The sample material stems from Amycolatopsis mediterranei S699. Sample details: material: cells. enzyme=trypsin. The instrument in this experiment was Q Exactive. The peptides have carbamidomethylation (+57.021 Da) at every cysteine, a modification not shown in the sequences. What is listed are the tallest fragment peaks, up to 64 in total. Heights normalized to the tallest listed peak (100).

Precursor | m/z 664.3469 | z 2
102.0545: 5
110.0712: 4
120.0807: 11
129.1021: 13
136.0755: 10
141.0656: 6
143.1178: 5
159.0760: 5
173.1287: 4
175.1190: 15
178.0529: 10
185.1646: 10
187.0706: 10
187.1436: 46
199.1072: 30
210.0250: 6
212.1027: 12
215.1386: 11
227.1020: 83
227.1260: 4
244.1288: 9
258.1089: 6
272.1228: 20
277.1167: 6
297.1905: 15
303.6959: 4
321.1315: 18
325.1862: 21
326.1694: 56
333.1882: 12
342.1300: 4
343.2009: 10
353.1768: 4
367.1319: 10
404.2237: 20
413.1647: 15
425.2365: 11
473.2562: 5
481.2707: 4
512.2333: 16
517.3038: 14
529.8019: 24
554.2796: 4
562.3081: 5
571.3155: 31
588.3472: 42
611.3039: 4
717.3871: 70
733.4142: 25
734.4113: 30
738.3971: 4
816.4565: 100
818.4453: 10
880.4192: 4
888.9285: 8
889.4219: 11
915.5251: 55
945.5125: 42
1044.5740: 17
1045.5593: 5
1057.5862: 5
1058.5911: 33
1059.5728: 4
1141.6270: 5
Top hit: ADPEVVEALAASR
Probability: 0.99
Runners-up: none in contention
Elemental formula: C56H94N16O21
Calculated monoisotopic mass: 1326.6779 Da
Error: +1.0 ppm
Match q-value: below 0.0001
Residues whose order the peaks leave open: A1-D2, A11-S12
Peak annotations:
immonium E 102.0545
a2+ 159.0760
y1+ 175.1190
b2+ 187.0706
int. PEV 326.1694
y3+ 333.1882
int. DPE 342.1300
y4+ 404.2237
b4+ 413.1647
int. PEVV 425.2365
b5+ 512.2333
y5+ 517.3038
int. PEVVE 554.2796
y11-H2O++ 562.3081
y11++ 571.3155
y6+ 588.3472
b6+ 611.3039
y7+ 717.3871
y8+ 816.4565
y9+ 915.5251
y10+ 1044.5740
y11+ 1141.6270